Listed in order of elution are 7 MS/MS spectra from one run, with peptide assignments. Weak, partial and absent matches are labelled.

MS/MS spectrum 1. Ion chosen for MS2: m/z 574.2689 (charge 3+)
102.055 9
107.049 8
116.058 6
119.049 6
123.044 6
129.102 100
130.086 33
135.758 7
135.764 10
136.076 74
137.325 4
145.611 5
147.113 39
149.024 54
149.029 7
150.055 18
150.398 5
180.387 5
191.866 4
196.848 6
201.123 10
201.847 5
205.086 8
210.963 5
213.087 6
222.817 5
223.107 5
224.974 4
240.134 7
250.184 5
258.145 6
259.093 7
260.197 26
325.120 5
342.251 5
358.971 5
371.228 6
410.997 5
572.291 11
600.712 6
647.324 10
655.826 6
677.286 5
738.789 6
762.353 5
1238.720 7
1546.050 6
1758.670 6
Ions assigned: no ion series assigned
Peptide call: unassigned
Neutral mass: 1719.785 Da

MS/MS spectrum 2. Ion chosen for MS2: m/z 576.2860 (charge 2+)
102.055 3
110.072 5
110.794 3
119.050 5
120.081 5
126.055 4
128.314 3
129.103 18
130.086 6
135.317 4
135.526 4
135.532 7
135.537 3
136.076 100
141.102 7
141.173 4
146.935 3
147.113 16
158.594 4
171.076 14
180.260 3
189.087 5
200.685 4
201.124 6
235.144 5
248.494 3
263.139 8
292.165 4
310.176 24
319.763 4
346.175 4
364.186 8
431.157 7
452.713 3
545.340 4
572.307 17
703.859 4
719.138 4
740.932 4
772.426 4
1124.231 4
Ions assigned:
m/z 136.08: imm(Y)
m/z 310.18: y2
m/z 129.10: y1-H2O
m/z 572.31: y4
m/z 147.11: y1
m/z 364.19: YSI internal
m/z 263.14: YV internal
m/z 130.09: y1-NH3
m/z 201.12: SI internal
m/z 235.14: YV-CO internal
m/z 189.09: a2
m/z 772.43: y6
m/z 292.17: y2-H2O
m/z 346.18: YSI-H2O internal
m/z 102.06: a1
Peptide call: ESYSIYVYK, likely
Neutral mass: 1150.557 Da

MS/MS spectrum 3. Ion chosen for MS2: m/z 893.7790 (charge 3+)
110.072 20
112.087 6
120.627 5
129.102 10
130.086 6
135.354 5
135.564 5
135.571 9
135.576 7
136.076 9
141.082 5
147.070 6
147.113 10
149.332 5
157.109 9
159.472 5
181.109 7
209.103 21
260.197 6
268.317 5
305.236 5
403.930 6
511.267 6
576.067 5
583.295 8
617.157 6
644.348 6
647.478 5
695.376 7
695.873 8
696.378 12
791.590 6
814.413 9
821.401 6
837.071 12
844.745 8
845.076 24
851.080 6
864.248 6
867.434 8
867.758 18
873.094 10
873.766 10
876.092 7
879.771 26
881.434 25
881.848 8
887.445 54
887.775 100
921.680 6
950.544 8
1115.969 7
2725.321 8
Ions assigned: no ion series assigned
Peptide call: no confident match
Neutral mass: 2678.315 Da

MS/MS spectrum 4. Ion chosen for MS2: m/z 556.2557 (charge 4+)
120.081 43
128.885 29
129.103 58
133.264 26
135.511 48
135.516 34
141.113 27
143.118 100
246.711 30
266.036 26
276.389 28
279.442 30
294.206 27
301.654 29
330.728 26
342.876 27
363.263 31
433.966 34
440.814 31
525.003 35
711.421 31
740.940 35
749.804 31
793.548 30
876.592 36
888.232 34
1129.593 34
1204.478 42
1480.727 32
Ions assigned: no ion series assigned
Peptide call: unknown
Neutral mass: 2220.994 Da

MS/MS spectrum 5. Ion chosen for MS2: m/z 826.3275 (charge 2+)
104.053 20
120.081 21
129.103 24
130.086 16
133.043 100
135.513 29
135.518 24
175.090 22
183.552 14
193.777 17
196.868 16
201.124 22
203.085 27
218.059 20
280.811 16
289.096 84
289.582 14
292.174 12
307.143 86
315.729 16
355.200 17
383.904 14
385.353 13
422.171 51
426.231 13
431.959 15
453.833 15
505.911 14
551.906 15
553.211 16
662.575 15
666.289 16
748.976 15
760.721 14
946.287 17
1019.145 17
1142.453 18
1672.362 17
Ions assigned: no ion series assigned
Peptide call: no reliable match
Neutral mass: 1650.640 Da

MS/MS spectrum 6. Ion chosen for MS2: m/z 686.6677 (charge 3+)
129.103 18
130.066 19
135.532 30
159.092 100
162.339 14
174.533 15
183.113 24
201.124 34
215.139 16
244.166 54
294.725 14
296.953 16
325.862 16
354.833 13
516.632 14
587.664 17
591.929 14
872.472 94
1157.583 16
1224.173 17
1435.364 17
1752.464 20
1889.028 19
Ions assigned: no ion series assigned
Peptide call: no reliable match
Neutral mass: 2056.981 Da

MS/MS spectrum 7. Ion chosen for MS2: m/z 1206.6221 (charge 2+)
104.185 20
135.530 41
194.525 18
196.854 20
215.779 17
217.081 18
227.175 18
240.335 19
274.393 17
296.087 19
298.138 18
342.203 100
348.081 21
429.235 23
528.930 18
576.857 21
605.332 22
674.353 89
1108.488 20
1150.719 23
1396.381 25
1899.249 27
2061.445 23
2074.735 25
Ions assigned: no ion series assigned
Peptide call: no confident match
Neutral mass: 2411.230 Da

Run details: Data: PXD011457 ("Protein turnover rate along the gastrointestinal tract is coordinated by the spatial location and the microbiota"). Species: Mus musculus. The study measures protein turnover and expression of intestinal epithelial cell proteins in mice by in vivo stable isotope labelling over time. Five intestinal segments are compared, and germ-free mice are compared with conventionally raised mice. Sample details: fraction: SAX fraction pH 3. The digest was prepared with trypsin. Peptides were fragmented with HCD.